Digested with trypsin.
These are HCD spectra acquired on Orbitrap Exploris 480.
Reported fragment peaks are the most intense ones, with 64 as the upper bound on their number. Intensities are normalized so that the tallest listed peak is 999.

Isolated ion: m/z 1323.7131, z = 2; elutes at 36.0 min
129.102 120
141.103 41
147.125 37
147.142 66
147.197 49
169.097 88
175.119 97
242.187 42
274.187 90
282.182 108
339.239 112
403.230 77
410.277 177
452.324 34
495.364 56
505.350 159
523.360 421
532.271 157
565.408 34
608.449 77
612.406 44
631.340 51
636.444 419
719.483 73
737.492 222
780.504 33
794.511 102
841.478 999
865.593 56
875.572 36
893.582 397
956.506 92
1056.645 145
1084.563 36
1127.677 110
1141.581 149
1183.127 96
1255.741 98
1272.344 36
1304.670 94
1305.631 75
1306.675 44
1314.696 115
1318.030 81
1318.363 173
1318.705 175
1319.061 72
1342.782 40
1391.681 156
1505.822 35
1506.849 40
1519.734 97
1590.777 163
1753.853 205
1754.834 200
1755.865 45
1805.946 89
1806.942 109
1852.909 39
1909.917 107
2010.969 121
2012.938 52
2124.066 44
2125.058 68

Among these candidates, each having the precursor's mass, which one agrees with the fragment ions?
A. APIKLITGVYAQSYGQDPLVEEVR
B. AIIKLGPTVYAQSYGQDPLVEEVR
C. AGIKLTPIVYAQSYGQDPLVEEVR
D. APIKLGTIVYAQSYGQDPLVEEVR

The answer is A. Compare the matched b and y ions: 32 for A, 23 for B, 23 for C and 29 for D.

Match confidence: 0.99
Interpreted peaks: 175.119 -> y1; 274.187 -> y2; 403.230 -> y3; 532.271 -> y4; 631.340 -> y5; 841.478 -> y7; 956.506 -> y8; 1084.563 -> y9; 1141.581 -> y10; 1391.681 -> y12; 1519.734 -> y13; 1590.777 -> y14; 1753.853 -> y15; 1852.909 -> y16; 1909.917 -> y17; 2010.969 -> y18; 2124.066 -> y19; 1183.127 -> y21^2; 169.097 -> b2; 282.182 -> b3; 410.277 -> b4; 523.360 -> b5; 636.444 -> b6; 737.492 -> b7; 794.511 -> b8; 893.582 -> b9; 1056.645 -> b10; 1127.677 -> b11; 1255.741 -> b12; 1342.782 -> b13; 1505.822 -> b14; 1805.946 -> b17; 505.350 -> b5-H2O; 719.483 -> b7-H2O; 875.572 -> b9-H2O; 141.103 -> a2; 495.364 -> a5; 608.449 -> a6; 865.593 -> a9; 1314.696 -> precursor-H2O^2; 242.187 -> int. IK; 339.239 -> int. PIK; 452.324 -> int. PIKL; 565.408 -> int. PIKLI; 1806.942 -> b17 isotope; 2125.058 -> y19 isotope